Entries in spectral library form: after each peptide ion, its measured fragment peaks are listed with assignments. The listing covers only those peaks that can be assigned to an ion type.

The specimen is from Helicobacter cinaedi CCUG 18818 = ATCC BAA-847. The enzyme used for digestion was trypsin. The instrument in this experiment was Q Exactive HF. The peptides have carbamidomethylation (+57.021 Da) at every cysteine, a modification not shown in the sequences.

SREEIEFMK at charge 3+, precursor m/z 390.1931
102.055 : 22 [imm. E]
104.053 : 9 [imm. M]
120.081 : 29 [imm. F]
129.102 : 66 [y1-H2O]
130.086 : 37 [y1-NH3]
147.113 : 63 [y1]
213.113 : 3 [y3++]
215.139 : 18 [int. EI-CO]
225.121 : 4 [int. EI-H2O]
227.113 : 19 [b2-NH3]
242.610 : 3 [b4-H2O++]
243.135 : 6 [int. EI]
244.139 : 14 [b2]
249.123 : 14 [int. EF-CO]
251.616 : 3 [b4++]
259.108 : 3 [int. EF-H2O]
260.143 : 4 [y2-H2O]
277.118 : 8 [int. EF]
278.153 : 32 [y2]
345.189 : 8 [a3]
373.182 : 23 [b3]
425.221 : 21 [y3]
474.230 : 40 [a4]
484.219 : 9 [b4-H2O]
502.225 : 100 [b4]
536.252 : 19 [y4-H2O]
554.264 : 26 [y4]
587.314 : 6 [a5]
615.309 : 14 [b5]
744.349 : 5 [b6]
Est. probability: 99%

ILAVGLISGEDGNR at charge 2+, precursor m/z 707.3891
143.118 : 13 [int. AV-CO]
171.113 : 6 [int. AV]
175.119 : 8 [y1]
185.128 : 4 [int. LA]
199.181 : 47 [a2]
201.123 : 2 [int. IS]
227.175 : 74 [b2]
228.134 : 10 [int. AVG]
245.077 : 5 [int. ED]
270.181 : 6 [int. VGL]
272.135 : 2 [y2-NH3]
284.197 : 11 [int. LAV]
298.212 : 47 [b3]
329.158 : 2 [y3-NH3]
341.218 : 15 [int. LAVG]
346.183 : 46 [y3]
369.285 : 6 [a4]
383.266 : 2 [int. VGLI]
397.283 : 3 [b4]
426.308 : 9 [a5]
444.185 : 2 [y4-NH3]
454.303 : 14 [b5]
461.211 : 9 [y4]
539.391 : 5 [a6]
567.384 : 6 [b6]
590.254 : 3 [y5]
630.248 : 2 [y6-NH3]
647.274 : 28 [y6]
716.298 : 3 [y7-H2O]
717.283 : 3 [y7-NH3]
734.307 : 74 [y7]
829.386 : 2 [y8-H2O]
830.363 : 2 [y8-NH3]
847.390 : 56 [y8]
960.477 : 19 [y9]
999.478 : 4 [y10-H2O]
1000.465 : 4 [y10-NH3]
1017.496 : 100 [y10]
1116.566 : 30 [y11]
1187.604 : 40 [y12]
1283.658 : 6 [y13-NH3]
1300.682 : 4 [y13]
Est. probability: 99%

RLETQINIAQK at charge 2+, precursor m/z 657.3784
101.071 : 9 [imm. Q]
101.108 : 2 [imm. K]
129.102 : 50 [y1-H2O]
129.113 : 4 [a1]
130.086 : 26 [y1-NH3]
147.113 : 37 [y1]
200.104 : 10 [int. AQ]
200.140 : 7 [int. IN-CO]
228.134 : 15 [int. IN]
257.161 : 27 [y2-H2O]
258.144 : 45 [y2-NH3]
275.171 : 20 [y2]
305.671 : 5 [b5-H2O++]
314.674 : 7 [b5++]
329.183 : 3 [y3-NH3]
346.207 : 29 [y3]
371.218 : 8 [b6++]
399.234 : 12 [b3]
428.237 : 19 [b7++]
459.294 : 6 [y4]
484.778 : 16 [b8++]
500.286 : 7 [b4]
573.338 : 6 [y5]
628.341 : 55 [b5]
648.867 : 23 [prec-NH3++]
724.400 : 5 [b6-NH3]
741.423 : 37 [b6]
827.477 : 7 [a7]
838.445 : 10 [b7-NH3]
855.468 : 100 [b7]
940.556 : 55 [a8]
951.520 : 4 [b8-NH3]
968.553 : 36 [b8]
1011.594 : 39 [a9]
1022.563 : 5 [b9-NH3]
1039.590 : 78 [b9]
1139.655 : 20 [a10]
1167.646 : 27 [b10]
Est. probability: 99%

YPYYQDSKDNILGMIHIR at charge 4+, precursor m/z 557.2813
101.071 : 2 [imm. Q]
104.053 : 15 [imm. M]
110.071 : 8 [imm. H]
136.076 : 100 [imm. Y]
143.118 : 21 [int. LG-CO]
171.112 : 8 [int. LG]
175.119 : 18 [y1]
202.083 : 3 [int. DN-CO]
213.134 : 9 [y3++]
223.154 : 4 [int. IH-CO]
230.078 : 7 [int. DN]
233.129 : 33 [a2]
244.092 : 5 [int. QD]
251.151 : 5 [int. IH]
261.123 : 22 [b2]
269.677 : 5 [y4++]
288.203 : 12 [y2]
292.128 : 4 [int. YQ]
343.160 : 6 [int. DNI]
363.707 : 6 [y6++]
420.251 : 8 [y7++]
424.186 : 8 [b3]
425.261 : 33 [y3]
538.347 : 22 [y4]
667.271 : 6 [int. PYYQD]
669.384 : 14 [y5]
709.385 : 6 [y6-NH3]
726.407 : 73 [y6]
756.408 : 5 [y13++]
820.437 : 5 [y14++]
839.490 : 36 [y7]
1181.635 : 5 [y10]
Est. probability: 99%